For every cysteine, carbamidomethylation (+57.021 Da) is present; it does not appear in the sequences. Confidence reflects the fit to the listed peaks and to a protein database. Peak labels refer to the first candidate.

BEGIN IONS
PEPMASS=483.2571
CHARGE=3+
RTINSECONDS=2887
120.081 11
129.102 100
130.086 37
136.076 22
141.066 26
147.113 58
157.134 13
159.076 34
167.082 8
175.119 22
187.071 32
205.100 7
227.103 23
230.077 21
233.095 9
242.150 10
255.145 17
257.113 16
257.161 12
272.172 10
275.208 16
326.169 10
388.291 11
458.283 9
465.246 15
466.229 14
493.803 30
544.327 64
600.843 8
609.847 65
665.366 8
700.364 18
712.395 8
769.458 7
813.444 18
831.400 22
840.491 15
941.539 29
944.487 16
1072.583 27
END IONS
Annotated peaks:
* 129.102 = y1-H2O
* 130.086 = y1-NH3
* 147.113 = y1
* 230.077 = b2
* 275.208 = y2
* 388.291 = y3
* 458.283 = y7^2
* 493.803 = y8^2
* 544.327 = y9^2
* 600.843 = y10-H2O^2
* 609.847 = y10^2
* 665.366 = y11-H2O^2
Peptide: [Carbamyl]-GEMTALREELKK [99%]
Modifications: carbamylation on the N-terminus; Precursor mass error: -0.4 ppm; Share of listed intensity explained: 48%; Cleavages seen: 7 of 11; Organism: Homo sapiens; Measured neutral mass: 1446.749 Da; Order taken from the database: G1-E2, L6-E9

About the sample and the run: The sample originates from Homo sapiens. Recorded for this sample: clinical group: histologically normal; time: adult; material: CD4+ T cells; extract: basic reversed-phase peptide fractionation; method: basic reversed-phase fractionation, LTQ Orbitrap Elite; fraction: 19. The digest was prepared with trypsin. Acquired with HCD fragmentation.